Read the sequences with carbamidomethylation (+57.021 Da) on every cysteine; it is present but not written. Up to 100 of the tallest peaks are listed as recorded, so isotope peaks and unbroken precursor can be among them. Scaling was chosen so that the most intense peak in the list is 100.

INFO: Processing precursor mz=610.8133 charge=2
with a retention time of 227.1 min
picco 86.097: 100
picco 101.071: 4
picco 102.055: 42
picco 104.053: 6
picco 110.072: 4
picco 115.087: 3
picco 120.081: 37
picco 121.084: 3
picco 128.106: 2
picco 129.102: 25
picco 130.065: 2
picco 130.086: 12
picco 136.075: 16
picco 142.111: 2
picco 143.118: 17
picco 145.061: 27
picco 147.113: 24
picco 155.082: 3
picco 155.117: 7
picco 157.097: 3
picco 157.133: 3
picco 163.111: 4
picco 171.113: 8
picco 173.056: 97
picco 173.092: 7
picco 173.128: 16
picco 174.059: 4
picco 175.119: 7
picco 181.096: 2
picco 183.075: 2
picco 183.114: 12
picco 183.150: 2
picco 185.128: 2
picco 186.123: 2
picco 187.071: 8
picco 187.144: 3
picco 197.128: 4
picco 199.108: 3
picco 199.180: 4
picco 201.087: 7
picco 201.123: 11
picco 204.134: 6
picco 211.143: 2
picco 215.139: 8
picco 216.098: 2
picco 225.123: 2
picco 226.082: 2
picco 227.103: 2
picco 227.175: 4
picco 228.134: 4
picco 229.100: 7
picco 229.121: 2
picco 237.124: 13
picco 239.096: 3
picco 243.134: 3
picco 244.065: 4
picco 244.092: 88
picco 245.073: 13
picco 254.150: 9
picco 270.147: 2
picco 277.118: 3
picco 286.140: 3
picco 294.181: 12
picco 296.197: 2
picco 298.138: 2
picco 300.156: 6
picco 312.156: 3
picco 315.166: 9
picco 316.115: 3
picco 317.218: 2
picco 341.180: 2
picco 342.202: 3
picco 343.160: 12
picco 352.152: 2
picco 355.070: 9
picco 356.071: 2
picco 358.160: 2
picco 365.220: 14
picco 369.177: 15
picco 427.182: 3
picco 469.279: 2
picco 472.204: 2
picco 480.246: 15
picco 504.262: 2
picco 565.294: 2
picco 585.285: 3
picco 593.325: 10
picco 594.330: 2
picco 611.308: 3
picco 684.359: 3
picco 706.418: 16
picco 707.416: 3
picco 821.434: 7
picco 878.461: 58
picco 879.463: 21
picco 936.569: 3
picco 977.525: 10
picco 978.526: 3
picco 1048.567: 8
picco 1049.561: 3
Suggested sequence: (carb)-EAVGDLLDAFK
Assignment confidence: 0.99
Modifications: carbamylation on the N-terminus
Elemental formula: C54H85N13O19
Monoisotopic mass: 1219.6085 Da
Bond coverage: 10 of 10
From protein: Eukaryotic translation initiation factor 4 gamma 1 (EIF4G1, Q04637)
Order not fixed by the main ion series: none
Assignments: 86.097 -> imm(L/I), 102.055 -> imm(E), 120.081 -> imm(F), 121.084 -> imm(F) iso1, 129.102 -> y1-H2O, 130.086 -> y1-NH3, 143.118 -> int. AV-CO, 145.061 -> a1, 147.113 -> y1, 157.097 -> int. VG, 171.113 -> int. AV, 173.056 -> b1, 174.059 -> b1 iso1, 187.071 -> int. DA, 199.180 -> int. LL-CO, 216.098 -> a2, 226.082 -> b2-H2O, 227.175 -> int. LL, 228.134 -> int. AVG, 244.092 -> b2, 286.140 -> int. GDL, 294.181 -> y2, 300.156 -> int. LDA, 315.166 -> a3, 342.202 -> int. DLL, 343.160 -> b3, 365.220 -> y3, 480.246 -> y4, 593.325 -> y5, 594.330 -> y5 iso1, 706.418 -> y6, 707.416 -> y6 iso1, 821.434 -> y7, 878.461 -> y8, 879.463 -> y8 iso1, 977.525 -> y9, 978.526 -> y9 iso1, 1048.567 -> y10, 1049.561 -> y10 iso1

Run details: Sample species: Homo sapiens. Sample conditions: material: cell line; strain: OVSAHO. Enzyme: trypsin. The technique used to fragment the peptides was HCD.